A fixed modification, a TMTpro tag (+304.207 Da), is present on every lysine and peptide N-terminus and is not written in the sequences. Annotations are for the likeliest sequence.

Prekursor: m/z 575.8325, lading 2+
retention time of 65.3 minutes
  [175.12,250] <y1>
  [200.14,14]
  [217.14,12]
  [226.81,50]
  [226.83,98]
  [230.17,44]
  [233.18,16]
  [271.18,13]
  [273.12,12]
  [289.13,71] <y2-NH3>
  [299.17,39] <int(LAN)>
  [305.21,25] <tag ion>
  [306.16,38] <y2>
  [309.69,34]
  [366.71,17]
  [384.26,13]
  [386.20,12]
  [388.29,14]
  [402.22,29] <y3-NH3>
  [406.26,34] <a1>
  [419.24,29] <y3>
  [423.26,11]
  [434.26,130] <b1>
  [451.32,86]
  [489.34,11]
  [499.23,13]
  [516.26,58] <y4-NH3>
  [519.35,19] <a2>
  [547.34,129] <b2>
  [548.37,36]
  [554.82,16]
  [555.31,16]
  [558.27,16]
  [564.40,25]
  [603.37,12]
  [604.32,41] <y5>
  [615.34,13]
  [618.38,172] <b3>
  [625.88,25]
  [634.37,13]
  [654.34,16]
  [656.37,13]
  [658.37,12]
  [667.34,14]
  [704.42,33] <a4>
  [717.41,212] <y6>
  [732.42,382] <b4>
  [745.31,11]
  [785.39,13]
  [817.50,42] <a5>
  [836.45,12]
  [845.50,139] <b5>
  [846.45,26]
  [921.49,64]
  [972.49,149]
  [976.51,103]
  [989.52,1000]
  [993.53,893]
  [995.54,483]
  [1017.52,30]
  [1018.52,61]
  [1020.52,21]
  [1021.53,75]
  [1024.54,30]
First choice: ELANLMR
Certainty: secure
Competing matches: nothing close
PTMs: only the fixed ones | Chemical formula: C43[13C]7H88N12[15N]2O14S | Precursor error: +0.3 ppm | Backbone bonds with an ion: 6 of 6 | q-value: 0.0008 | Source protein: Glycine cleavage system H protein (gcvH, A0A1Z3NBC6) | Protein's organism: Bdellovibrio bacteriovorus | Measured neutral mass: 1149.650 Da

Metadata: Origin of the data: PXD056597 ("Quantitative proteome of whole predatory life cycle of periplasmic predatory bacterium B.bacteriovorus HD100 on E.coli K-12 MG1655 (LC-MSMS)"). organism=Bdellovibrio bacteriovorus HD100. Sample conditions: strain: HD100 and K-12 MG1655; material: cell pellet; genotype: wild type; medium: Ca/HEPES buffer. Protein cleavage by trypsin. Instrument for these spectra: Orbitrap Fusion Lumos.